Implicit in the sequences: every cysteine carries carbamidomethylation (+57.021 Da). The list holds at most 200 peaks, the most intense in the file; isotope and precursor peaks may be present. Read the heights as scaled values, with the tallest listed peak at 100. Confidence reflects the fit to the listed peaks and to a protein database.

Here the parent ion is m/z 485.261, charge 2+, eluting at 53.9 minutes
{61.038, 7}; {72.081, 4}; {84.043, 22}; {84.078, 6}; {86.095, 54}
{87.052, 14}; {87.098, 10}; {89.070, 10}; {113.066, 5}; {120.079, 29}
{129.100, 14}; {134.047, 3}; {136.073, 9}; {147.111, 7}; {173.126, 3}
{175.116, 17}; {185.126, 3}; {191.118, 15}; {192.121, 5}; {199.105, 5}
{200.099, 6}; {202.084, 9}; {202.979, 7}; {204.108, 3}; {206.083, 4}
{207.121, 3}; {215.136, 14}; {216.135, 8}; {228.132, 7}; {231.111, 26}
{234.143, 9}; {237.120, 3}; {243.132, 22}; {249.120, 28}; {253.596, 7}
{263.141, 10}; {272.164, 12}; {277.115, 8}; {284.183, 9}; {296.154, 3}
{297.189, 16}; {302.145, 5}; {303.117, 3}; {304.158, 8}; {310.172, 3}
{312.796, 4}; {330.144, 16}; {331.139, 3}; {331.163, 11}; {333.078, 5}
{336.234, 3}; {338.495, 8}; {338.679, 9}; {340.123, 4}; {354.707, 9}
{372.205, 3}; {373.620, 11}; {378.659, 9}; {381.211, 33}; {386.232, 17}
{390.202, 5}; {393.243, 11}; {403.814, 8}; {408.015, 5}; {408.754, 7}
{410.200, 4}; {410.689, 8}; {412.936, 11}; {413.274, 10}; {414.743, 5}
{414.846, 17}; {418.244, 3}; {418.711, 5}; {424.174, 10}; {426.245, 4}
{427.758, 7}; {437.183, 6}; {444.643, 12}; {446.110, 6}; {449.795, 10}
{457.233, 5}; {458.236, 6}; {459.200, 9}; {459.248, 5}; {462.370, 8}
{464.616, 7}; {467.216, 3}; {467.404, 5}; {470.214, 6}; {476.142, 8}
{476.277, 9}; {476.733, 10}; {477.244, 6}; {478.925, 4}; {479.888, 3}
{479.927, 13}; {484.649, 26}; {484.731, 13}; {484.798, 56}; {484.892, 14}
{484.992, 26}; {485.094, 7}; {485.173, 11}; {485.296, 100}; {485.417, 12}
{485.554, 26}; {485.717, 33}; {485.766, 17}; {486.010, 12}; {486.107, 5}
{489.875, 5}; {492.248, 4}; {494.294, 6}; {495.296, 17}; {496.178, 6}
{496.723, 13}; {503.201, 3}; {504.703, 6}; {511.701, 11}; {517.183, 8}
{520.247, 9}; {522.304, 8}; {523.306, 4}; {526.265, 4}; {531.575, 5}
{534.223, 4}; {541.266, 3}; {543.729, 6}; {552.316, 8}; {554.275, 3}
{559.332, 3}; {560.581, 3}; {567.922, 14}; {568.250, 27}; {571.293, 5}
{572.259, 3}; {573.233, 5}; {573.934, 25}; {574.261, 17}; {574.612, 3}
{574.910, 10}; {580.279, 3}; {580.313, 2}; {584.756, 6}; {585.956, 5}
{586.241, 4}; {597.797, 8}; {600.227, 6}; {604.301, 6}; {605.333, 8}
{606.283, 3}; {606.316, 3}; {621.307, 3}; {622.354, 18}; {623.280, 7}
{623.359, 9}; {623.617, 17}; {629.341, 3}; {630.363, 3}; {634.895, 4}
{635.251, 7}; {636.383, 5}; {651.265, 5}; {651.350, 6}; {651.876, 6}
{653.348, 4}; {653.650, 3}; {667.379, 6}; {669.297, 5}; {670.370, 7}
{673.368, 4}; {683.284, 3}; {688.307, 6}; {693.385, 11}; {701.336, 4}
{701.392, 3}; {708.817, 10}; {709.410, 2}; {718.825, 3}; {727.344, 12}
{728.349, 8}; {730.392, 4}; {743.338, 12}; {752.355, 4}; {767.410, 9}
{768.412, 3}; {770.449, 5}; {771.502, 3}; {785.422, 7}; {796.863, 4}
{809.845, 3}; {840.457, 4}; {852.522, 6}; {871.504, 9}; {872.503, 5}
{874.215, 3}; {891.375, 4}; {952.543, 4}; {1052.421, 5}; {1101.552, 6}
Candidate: EFAQLFSK
P(correct): 90%
Modifications: none; Formula: C46H68N10O13; Intensity explained: 18%; Backbone bonds with an ion: 7 of 7; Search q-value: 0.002; Protein match: HR-like lesion-inducer (L484_008133, W9SBZ9); Residues: 117-124; Observed mass: 968.507 Da; Order taken from the database: none
Assigned peaks:
84.043 immonium E-H2O
86.095 immonium L/I
87.098 immonium L/I+i
120.079 immonium F
129.100 y1-H2O
147.111 y1
216.135 y2-H2O
234.143 y2
249.120 a2
277.115 b2
330.144 b3-H2O
338.679 y6-NH3²⁺
381.211 y3
476.277 y4-H2O
476.733 precursor-NH3²⁺
494.294 y4
571.293 b5-H2O
572.259 b5-NH3
605.333 y5-NH3
622.354 y5
623.359 y5+i
693.385 y6
840.457 y7

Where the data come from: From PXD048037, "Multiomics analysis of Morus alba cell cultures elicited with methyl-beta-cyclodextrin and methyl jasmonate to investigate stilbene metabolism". Origin (species): Morus alba. Recorded for this sample: material: suspension culture cells; extract: total protein, phenol extraction, tryptic digest; time: 48 h. Digestion enzyme: trypsin. Spectra from 6550 iFunnel Q-TOF LC/MS, fragmentation method CID.